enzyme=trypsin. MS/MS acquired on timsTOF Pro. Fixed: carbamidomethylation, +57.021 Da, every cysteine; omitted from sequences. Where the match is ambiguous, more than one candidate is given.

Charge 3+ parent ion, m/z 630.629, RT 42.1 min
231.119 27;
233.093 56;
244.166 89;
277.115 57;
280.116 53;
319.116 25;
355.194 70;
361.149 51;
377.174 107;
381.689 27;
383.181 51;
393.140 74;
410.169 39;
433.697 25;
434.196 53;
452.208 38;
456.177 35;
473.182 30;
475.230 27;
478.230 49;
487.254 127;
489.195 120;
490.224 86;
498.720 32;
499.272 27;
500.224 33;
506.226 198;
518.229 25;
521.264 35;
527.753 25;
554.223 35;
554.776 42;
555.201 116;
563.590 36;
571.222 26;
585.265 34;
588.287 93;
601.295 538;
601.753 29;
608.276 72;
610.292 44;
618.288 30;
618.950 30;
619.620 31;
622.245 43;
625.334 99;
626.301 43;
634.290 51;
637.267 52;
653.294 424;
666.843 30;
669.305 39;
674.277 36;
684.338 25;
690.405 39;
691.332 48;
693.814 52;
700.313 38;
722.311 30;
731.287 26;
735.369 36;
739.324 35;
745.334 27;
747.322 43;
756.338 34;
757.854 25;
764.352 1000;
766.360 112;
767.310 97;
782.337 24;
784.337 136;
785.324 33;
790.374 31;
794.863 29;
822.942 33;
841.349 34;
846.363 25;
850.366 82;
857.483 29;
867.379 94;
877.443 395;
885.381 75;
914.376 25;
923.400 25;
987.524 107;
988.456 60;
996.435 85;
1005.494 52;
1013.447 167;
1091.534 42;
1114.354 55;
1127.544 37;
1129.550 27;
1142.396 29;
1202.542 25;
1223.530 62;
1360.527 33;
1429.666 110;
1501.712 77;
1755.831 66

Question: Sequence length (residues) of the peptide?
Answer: 15 residues.

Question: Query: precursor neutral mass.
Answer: 1888.865 Da, found by subtracting 1.00728 from the m/z and multiplying the difference by 3.

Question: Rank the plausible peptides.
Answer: YNVEFMTQIYNDQPK [firm]

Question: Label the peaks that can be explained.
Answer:
- y6, 764.35
- y5, 601.30
- b5, 653.29
- y7, 877.44
- b4, 506.23
- b8, 1013.45
- b6, 784.34
- y4, 487.25
- b4-NH3, 489.20
- b6-NH3, 767.31
- b7-H2O, 867.38
- y2, 244.17
- b7, 885.38
- internal YND, 393.14
- y3-NH3, 355.19
- y8, 1005.49
- a4, 478.23
- y10-H2O^2+, 610.29
- y6-NH3, 747.32
- a6, 756.34

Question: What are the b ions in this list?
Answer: b4, b5, b6, b7 and b8.